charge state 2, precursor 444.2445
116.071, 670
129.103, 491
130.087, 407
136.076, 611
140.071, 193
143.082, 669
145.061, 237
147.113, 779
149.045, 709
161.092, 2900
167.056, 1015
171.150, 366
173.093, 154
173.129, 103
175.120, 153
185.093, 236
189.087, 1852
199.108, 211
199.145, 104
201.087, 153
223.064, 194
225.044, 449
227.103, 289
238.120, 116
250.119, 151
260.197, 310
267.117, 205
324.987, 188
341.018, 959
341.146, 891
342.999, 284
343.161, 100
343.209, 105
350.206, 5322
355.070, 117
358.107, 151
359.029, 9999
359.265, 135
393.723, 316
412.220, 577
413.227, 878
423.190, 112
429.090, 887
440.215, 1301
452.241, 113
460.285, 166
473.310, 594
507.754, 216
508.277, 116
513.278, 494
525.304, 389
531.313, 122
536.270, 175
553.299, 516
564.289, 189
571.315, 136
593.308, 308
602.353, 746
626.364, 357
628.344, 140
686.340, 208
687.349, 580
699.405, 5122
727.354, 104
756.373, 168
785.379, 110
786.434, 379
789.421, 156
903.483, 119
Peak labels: 350.206 y6++; 699.405 y6; 161.092 a2; 189.087 b2; 440.215 internal PENV; 341.146 internal PEN; 147.113 y1; 602.353 y5; 473.310 y4; 553.299 internal PENVL; 129.103 y1-H2O; 130.087 y1-NH3; 786.434 y7; 393.723 y7++; 260.197 y2; 359.265 y3; 343.161 internal ENV
Candidates, best first:
- TSPENVLK (prob. 0.99)
Mods: none; Calculated monoisotopic mass: 886.4760 Da; Precursor error: -1.7 ppm; Intensity explained: 46%; Protein's organism: Homo sapiens; Neutral mass: 886.474 Da; Residues the ladder does not order: none

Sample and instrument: The sample was taken from Homo sapiens. Fragmentation technique: HCD.